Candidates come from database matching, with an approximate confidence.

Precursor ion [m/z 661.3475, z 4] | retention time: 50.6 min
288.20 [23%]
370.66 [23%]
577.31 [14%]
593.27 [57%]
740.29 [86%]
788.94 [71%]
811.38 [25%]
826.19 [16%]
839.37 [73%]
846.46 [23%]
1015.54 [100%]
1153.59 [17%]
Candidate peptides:
1. RYESGM[+15.9949]VINPLTIHPDTTLAEIR - fairly high, 90%
Molecular formula: C115H188N32O37S
Calculated mass: 2641.3534 Da
Precursor error: +2.8 ppm
Explained intensity: 90%
Bond coverage: 6 of 22
Taxon: Caulobacter vibrioides
Neutral mass: 2641.361 Da
Residues the ladder does not order: R1-G5, I8-N9, P10-H14, P15-E21, I22-R23
Fragment matches: y(2) = 288.20 | y(9) = 1015.54 | y(14)^2 = 788.94 | b(5) = 593.27 | b(6) = 740.29 | b(6)^2 = 370.66 | b(7) = 839.37 | y(21)-17^2 = 1153.59 | a(7) = 811.38

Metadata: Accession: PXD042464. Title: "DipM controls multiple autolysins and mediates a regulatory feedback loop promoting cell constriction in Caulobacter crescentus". Taxonomy: Caulobacter vibrioides. Sample conditions: strain: NA1000 derivative; material: cells; extract: anti-FLAG co-immunoprecipitation after formaldehyde crosslinking. Digestion protease: trypsin. Spectra were recorded on Q Exactive Plus using HCD fragmentation.